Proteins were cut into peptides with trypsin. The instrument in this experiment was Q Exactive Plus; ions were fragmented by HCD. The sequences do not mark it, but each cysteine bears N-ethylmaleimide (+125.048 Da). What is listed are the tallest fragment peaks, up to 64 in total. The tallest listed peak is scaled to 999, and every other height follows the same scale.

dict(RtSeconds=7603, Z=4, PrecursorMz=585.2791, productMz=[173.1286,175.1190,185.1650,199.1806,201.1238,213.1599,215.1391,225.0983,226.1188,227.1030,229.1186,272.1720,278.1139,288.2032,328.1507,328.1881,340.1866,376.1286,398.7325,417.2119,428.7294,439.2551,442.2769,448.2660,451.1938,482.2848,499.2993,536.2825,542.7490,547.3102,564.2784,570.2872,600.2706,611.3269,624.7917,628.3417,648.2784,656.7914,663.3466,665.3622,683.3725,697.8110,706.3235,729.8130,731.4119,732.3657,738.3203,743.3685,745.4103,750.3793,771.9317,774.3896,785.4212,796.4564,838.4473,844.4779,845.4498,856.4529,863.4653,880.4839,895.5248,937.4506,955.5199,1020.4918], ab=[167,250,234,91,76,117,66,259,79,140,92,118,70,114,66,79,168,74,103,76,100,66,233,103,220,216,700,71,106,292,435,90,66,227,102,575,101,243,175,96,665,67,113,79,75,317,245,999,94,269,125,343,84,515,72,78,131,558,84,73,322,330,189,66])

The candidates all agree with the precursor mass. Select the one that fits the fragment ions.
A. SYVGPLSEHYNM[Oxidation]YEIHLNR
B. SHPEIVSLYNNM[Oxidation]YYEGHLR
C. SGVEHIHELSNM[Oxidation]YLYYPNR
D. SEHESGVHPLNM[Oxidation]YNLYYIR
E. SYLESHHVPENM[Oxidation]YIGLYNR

B fits best.

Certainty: 99%
Interpreted peaks: 175.12: y1 +R, 288.20: y2 +L, 482.28: y4 +GH, 611.33: y5 +E, 774.39: y6 +Y, 937.45: y7 +Y, 542.75: y8++ +M[Oxidation], 656.79: y10++ +NN, 738.32: y11++ +Y, 225.10: b2 +SH, 451.19: b4 +PE, 564.28: b5 +I, 663.35: b6 +V, 750.38: b7 +S, 863.47: b8 +L, 1020.49: y8-CH4SO, 624.79: y10-CH4SO++, 648.28: y10-NH3++, 706.32: y11-CH4SO++, 729.81: y11-NH3++, 732.37: b7-H2O, 845.45: b8-H2O, 536.28: a5, 340.19: int PEI, 376.13: int NNM[Oxidation], 439.26: int PEIV
Apparently also in the isolation window: NKPETIIVLDEGPAVR, 3+, precursor 584.33. Ions: 442.28: y4, 499.30: y5, 570.29: b5, 628.34: y6, 683.37: b6, 743.37: y7, 796.46: b7, 856.45: y8, 895.52: b8, 955.52: y9